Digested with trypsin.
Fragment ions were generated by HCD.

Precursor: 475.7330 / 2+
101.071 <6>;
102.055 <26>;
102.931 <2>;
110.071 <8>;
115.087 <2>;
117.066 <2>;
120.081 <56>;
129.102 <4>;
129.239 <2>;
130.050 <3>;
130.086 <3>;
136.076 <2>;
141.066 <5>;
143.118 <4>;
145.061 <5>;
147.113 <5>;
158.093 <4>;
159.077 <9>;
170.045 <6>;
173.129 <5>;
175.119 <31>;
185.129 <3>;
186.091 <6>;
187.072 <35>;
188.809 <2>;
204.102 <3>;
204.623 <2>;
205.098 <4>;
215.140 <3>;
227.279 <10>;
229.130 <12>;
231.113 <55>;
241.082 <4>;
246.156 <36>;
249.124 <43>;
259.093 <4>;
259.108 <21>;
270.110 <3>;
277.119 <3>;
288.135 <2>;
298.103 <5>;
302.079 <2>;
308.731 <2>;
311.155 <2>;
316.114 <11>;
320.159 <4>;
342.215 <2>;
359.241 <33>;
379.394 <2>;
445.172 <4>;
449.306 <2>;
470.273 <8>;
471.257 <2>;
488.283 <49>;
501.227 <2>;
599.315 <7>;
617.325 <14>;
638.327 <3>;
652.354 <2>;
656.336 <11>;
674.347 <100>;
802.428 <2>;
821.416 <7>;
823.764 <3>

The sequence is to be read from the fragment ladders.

With a charge of 2+, the precursor at m/z 475.7330 amounts to 949.451 Da as a neutral molecule.

y series, C-terminal residue first, counted from water plus a proton (19.018):
y1 175.119: +156.101 = R
y2 246.156: +71.037 = A
y3 359.241: +113.085 = L/I
y4 488.283: +129.042 = E
y5 617.325: +129.042 = E
y6 674.347: +57.022 = G
y7 821.416: +147.069 = F
Difference between MH+ and the last y ion: 129.04 = E

The spectrum is assigned to EFGEEIAR, calculated mass 949.451 Da. These steps cannot tell L from I.

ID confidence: near certain, 99%
Peak labels: y1 = 175.12; y2 = 246.16; y3 = 359.24; y4 = 488.28; y5 = 617.33; y6 = 674.35; y7 = 821.42; b2 = 277.12; y1-NH3 = 158.09; y2-NH3 = 229.13; y3-NH3 = 342.22; y4-H2O = 470.27; y4-NH3 = 471.26; y5-H2O = 599.32; y6-H2O = 656.34; b2-H2O = 259.11; b4-H2O = 445.17; a1 = 102.06; a2 = 249.12; int. GE-CO = 159.08; int. IA = 185.13; int. GE = 187.07; int. FG = 205.10; int. EE-H2O = 241.08; int. EE = 259.09; int. GEE-H2O = 298.10; int. GEE = 316.11; Imm-F = 120.08